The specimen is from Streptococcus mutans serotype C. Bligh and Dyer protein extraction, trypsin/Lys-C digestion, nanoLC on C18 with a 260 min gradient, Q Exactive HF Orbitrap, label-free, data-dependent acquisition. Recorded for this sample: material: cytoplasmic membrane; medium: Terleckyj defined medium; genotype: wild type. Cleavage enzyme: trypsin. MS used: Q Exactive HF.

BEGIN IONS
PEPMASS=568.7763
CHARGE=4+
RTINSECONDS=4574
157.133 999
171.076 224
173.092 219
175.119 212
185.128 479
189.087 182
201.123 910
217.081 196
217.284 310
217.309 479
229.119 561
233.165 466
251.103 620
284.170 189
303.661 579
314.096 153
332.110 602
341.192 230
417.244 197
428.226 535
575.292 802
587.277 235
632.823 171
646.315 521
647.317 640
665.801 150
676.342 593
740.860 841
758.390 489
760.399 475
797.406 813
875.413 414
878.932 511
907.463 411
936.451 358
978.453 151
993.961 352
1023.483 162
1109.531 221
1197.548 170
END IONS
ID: IATDDYLTDRVDFATFSGHK
ID confidence: 0.99
Alternative assignments: none found
Calculated monoisotopic mass: 2271.0808 Da
Error: -2.1 ppm
Share of listed intensity explained: 51%
Protein match: Cysteine desulfurase (IGS65_003920, A0AAX1K561)
Taxon: Streptococcus mutans
Neutral mass: 2271.076 Da
Peak identities:
157.133: a2
173.092: internal AT
185.128: b2
189.087: internal TD-28
217.081: internal TD
284.170: y2
314.096: internal TDD-18
332.110: internal TDD
341.192: y3
428.226: y4
575.292: y5
632.823: y11(2+)
676.342: y6
740.860: y13(2+)
797.406: y14(2+)
875.413: b8-18
878.932: y15(2+)
936.451: y16(2+)
993.961: y17(2+)